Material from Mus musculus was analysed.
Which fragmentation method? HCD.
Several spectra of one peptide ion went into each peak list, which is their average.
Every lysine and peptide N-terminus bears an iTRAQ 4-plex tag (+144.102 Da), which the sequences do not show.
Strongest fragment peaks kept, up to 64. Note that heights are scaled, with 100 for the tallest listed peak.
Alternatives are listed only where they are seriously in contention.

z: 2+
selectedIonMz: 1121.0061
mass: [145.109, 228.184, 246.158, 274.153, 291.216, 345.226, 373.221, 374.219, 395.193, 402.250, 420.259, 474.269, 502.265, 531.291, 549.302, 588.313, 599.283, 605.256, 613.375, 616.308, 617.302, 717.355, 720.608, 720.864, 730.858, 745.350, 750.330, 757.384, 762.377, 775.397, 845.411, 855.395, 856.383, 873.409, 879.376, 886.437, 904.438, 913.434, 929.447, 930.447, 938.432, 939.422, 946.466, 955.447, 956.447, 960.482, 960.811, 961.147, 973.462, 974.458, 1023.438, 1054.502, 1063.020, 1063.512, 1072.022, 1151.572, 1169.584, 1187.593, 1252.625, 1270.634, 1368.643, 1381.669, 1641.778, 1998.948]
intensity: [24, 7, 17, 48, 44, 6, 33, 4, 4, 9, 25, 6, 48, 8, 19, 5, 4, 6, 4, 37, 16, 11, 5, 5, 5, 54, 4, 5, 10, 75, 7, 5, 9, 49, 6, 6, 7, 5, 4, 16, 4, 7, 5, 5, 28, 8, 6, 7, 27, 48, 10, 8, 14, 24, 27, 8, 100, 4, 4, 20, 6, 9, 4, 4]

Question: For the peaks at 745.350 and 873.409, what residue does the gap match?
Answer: The match is glutamine (Q): gap 128.059, residue mass 128.059.

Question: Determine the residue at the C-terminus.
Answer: Lysine (K)

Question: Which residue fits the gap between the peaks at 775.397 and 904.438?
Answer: The step is 129.041; glutamate (E) has residue mass 129.043 and matches it.

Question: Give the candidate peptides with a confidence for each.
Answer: EVENEQTPVS(ph)EPEEEK 0.99

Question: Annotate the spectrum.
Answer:
145.109: whole tag
246.158: a1
274.153: b1
291.216: y1
345.226: a2
373.221: b2
374.219: b2 13C
402.250: y2-H2O
420.259: y2
474.269: a3
502.265: b3
531.291: y3-H2O
549.302: y3
588.313: a4
599.283: b4-NH3
616.308: b4
617.302: b4 13C
717.355: a5
745.350: b5
757.384: y5-H2O
775.397: y5
845.411: a6
855.395: b6-H2O
856.383: b6-NH3
873.409: b6
886.437: y6-H2O
904.438: y6
946.466: a7
956.447: b7-H2O
973.462: y7-H3PO4
974.458: b7
1072.022: precursor-H3PO4++
1169.584: y9-H3PO4
1270.634: y10-H3PO4
1641.778: y13-H3PO4

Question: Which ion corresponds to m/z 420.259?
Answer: m/z 420.259 = y2; the last 2 residues (EK), charge 1+.

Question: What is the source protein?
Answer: Band 4.1-like protein 2 (Epb41l2, O70318), residues 29 to 44.